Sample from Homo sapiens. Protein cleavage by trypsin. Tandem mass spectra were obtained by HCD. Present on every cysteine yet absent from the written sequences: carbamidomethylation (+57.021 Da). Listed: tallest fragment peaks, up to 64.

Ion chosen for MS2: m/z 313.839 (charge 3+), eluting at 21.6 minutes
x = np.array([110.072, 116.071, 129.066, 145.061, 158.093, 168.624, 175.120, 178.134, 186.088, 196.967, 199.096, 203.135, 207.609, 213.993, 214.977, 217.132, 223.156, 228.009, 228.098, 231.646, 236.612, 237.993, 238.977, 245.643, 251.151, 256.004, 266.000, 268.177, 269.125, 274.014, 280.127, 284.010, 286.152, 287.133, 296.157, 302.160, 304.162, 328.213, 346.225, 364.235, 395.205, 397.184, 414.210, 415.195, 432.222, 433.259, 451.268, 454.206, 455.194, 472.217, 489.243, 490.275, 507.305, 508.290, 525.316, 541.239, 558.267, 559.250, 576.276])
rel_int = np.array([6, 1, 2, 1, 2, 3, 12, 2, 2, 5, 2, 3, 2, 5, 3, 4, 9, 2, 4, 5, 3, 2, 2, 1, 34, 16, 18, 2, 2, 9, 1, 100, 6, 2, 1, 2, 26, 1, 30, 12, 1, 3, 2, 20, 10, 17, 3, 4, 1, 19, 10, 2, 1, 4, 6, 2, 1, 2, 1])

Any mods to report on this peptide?
Nope.

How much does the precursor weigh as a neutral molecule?
938.495 Da; that is (m/z − 1.00728) times 3.

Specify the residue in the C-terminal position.
That is arginine (R).

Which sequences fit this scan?
#1 HLLSGQER, high, 99%

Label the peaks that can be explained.
* 110.072 = imm. H
* 145.061 = SG internal
* 158.093 = y1-NH3
* 175.120 = y1
* 186.088 = GQ internal
* 207.609 = y3-H2O++
* 217.132 = b4-H2O++
* 223.156 = a2
* 236.612 = y4-NH3++
* 245.643 = b5-H2O++
* 251.151 = b2
* 280.127 = y5-NH3++
* 286.152 = y2-H2O
* 287.133 = y2-NH3
* 304.162 = y2
* 346.225 = b3-H2O
* 364.235 = b3
* 414.210 = y3-H2O
* 415.195 = y3-NH3
* 432.222 = y3
* 433.259 = b4-H2O
* 451.268 = b4
* 472.217 = y4-NH3
* 489.243 = y4
* 490.275 = b5-H2O
* 508.290 = b5
* 558.267 = y5-H2O
* 559.250 = y5-NH3
* 576.276 = y5

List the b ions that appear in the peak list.
b2, b3, b4 and b5.